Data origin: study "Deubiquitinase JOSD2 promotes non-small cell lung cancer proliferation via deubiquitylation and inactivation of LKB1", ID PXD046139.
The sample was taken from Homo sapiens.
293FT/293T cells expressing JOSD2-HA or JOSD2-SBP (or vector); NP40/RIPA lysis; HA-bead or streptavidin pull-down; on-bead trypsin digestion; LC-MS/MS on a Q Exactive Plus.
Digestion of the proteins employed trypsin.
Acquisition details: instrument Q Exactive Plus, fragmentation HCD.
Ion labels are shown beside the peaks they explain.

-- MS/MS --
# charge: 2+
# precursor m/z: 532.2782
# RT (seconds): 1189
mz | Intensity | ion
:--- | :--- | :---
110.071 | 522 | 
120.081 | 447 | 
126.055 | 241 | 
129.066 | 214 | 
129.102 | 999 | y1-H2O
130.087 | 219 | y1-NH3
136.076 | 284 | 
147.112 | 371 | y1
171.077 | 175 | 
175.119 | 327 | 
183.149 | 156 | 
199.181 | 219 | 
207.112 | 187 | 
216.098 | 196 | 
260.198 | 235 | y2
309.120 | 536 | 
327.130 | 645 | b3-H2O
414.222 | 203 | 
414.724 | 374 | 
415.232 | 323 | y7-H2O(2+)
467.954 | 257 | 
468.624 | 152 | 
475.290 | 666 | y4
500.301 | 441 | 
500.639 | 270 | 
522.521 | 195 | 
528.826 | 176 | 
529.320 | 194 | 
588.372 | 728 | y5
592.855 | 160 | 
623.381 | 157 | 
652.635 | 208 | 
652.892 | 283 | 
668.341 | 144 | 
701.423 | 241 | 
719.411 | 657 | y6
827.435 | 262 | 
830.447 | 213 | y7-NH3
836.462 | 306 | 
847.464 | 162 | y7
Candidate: ESQMLTNLK - very strong, 99%
Modifications: none
Monoisotopic mass: 1062.5379 Da
Mass error: +3.7 ppm
Cleavages seen: 6 of 8
Protein: Centromere protein U (CENPU, Q71F23)
Residues: 295-303
Species: Homo sapiens